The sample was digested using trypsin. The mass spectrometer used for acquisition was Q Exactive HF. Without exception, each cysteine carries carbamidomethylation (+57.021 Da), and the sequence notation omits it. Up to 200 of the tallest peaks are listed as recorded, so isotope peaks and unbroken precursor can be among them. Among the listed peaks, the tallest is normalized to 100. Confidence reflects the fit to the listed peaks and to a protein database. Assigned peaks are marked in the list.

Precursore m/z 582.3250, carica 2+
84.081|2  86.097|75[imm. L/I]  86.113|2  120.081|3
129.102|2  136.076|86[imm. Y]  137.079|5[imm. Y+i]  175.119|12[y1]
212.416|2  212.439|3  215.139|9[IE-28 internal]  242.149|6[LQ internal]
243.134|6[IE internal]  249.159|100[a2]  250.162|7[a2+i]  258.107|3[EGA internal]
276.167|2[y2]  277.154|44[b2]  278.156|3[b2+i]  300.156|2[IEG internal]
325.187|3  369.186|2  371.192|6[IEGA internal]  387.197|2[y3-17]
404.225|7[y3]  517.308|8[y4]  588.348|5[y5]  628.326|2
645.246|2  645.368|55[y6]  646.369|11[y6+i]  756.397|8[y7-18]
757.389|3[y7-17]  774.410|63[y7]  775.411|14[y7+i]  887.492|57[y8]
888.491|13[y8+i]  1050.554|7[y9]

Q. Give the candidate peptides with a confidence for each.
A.
#1 LYIEGALQTR, probability 99%